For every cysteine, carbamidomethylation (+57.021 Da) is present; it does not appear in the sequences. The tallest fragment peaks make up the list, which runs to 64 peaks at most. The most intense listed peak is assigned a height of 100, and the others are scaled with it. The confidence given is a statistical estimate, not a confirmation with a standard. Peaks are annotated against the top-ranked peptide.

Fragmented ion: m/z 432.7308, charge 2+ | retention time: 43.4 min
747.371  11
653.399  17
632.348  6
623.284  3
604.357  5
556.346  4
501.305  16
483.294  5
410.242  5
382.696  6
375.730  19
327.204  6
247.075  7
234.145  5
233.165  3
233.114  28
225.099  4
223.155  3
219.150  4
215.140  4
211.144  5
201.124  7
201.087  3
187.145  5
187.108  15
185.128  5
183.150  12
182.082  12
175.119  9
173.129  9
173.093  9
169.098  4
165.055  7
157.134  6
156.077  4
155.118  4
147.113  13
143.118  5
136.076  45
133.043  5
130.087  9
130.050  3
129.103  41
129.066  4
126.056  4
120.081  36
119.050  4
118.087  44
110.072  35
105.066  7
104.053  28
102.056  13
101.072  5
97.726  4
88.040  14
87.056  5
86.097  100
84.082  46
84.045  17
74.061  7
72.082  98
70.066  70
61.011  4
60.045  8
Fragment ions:
m/z 72.082: imm V
m/z 74.061: imm T
m/z 84.082: imm K-NH3
m/z 88.040: imm D
m/z 104.053: imm M
m/z 118.087: y(1)
m/z 233.114: y(2)
m/z 483.294: b(5)-H2O
m/z 501.305: b(5)
m/z 632.348: b(6)
m/z 747.371: b(7)
Candidate sequences: {"KTVTAMDV": "90%"}
Mods: none; Molecular formula: C36H65N9O13S; Mass error: +5.5 ppm; Explained intensity: 32%; Order not shown by the fragments: K1-A5

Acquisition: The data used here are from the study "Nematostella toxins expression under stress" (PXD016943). The sample derives from Nematostella vectensis. Sample conditions: material: whole polyps (3 females pooled); strain: North Carolina population; treatment: control (20 °C, normal conditions). The peptides result from digestion with trypsin. Acquired on Q Exactive with HCD.